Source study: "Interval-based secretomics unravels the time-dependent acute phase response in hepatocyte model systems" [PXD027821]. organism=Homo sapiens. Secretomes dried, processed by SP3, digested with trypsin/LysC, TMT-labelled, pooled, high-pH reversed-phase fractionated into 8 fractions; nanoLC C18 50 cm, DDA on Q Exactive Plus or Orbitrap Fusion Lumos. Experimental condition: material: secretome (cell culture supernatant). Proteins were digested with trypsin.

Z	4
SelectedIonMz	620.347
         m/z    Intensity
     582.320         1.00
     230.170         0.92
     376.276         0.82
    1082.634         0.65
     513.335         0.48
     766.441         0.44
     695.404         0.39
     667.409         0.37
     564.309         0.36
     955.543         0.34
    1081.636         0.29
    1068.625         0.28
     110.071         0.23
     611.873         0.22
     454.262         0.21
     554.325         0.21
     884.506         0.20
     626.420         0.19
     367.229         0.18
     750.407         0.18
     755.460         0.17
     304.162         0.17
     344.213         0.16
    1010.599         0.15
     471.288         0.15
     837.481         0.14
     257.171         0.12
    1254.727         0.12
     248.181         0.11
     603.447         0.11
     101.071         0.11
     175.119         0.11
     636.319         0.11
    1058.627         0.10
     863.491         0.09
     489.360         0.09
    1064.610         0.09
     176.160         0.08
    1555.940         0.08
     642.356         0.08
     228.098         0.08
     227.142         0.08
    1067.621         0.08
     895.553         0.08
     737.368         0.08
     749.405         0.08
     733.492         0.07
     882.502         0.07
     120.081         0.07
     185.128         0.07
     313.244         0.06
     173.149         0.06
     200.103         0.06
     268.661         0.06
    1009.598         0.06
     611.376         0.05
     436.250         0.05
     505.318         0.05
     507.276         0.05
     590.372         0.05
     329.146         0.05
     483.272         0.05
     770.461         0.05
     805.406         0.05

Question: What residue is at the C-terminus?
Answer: Lysine [K].

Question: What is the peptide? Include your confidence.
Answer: (tmt)-HSQIAAQTSASVLAEELHK(tmt)
P(correct): 99%
Could also be: nothing close

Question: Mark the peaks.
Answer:
376.276	y1+
513.335	y2+
257.171	y2++
626.420	y3+
755.460	y4+
884.506	y5+
955.543	y6+
1068.625	y7+
1254.727	y9+
367.229	b1+
454.262	b2+
582.320	b3+
695.404	b4+
766.441	b5+
837.481	b6+
483.272	b7++
436.250	b2-H2O+
564.309	b3-H2O+
554.325	a3+
667.409	a4+
185.128	int IA
200.103	int AQ
101.071	immonium Q
110.071	immonium H
230.170	intact tag

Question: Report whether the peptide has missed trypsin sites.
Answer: No missed sites.